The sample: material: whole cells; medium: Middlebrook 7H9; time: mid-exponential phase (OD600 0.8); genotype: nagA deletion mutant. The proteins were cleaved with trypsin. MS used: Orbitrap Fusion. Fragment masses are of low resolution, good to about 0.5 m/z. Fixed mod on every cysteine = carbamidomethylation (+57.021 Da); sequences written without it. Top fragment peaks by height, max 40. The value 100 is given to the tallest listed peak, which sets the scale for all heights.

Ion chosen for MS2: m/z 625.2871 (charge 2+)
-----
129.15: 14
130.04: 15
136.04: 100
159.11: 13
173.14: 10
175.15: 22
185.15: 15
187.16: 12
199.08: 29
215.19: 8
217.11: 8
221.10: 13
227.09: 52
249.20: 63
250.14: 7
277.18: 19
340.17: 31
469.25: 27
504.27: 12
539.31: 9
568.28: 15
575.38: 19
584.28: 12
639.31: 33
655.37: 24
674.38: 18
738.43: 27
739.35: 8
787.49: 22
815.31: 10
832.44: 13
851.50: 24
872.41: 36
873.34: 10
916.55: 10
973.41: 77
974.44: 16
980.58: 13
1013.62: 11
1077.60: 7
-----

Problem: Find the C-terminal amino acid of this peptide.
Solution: Arginine, symbol R.

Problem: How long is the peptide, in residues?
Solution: The peptide has 10 residues.

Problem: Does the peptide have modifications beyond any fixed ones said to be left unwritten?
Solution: None to report.

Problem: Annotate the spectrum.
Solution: y1 +R = 175.15 | y3 +FF = 469.25 | y4 +D = 584.28 | y5 +A = 655.37 | y6 +C = 815.31 | y7 +G = 872.41 | y8 +T = 973.41 | b2 +YL = 277.18 | a2 = 249.20 | y7 iso1 = 873.34 | y8 iso1 = 974.44

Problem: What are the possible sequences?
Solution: YLTGCADFFR - high, 99%

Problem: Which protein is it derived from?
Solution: Methoxy mycolic acid synthase 1 (MSMEG_1203, A0QRQ8), residues 270 to 279; the same sequence is also encoded elsewhere (other genes: 2).

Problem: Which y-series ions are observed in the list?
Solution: y1, y3, y4, y5, y6, y7 and y8.

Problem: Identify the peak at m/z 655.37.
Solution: Ion: y5. m/z: 655.37. Corresponds to the last 5 residues (ADFFR), charge 1+.

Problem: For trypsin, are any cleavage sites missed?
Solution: Missed sites: 0.